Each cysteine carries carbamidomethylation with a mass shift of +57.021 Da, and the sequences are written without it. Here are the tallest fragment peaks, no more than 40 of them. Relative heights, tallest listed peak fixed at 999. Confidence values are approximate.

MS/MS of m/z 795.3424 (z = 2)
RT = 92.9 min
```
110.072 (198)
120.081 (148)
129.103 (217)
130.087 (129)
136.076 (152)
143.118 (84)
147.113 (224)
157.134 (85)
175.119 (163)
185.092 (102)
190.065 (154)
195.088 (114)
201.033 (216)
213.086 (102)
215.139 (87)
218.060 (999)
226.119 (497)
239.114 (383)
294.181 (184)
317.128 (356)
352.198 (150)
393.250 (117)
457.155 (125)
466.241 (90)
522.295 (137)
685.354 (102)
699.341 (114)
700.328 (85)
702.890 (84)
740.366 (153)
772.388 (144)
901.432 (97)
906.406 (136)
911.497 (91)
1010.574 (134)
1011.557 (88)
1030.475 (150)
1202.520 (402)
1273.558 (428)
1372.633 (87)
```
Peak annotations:
- 120.081: imm. F
- 129.103: y1-H2O
- 130.087: y1-NH3
- 136.076: imm. Y
- 147.113: y1
- 190.065: a2
- 218.060: b2
- 294.181: y2
- 317.128: b3
- 393.250: y3
- 522.295: y4
- 685.354: y5
- 772.388: y6
- 901.432: y7
- 1030.475: y8
- 1202.520: y10
- 1273.558: y11
- 1372.633: y12
Top candidate: GCVAGDEESYEVFK
Match probability: 99%
Alternative assignments: none
Modified residues: only the fixed ones; Chemical formula: C68H100N16O26S; Monoisotopic mass: 1588.6715 Da; Precursor mass error: -0.8 ppm; Matched intensity: 56%; Observed mass: 1588.670 Da; Order taken from the database: G1-C2, G5-D6

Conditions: Sample source (organism): Homo sapiens. Conditions of this sample: material: colon mucosa biopsy (sigmoid); clinical group: ulcerative colitis (non-inflamed tissue); method: nanoLC C18, Q Exactive Plus, positive DDA, label-free. Fragmented using HCD.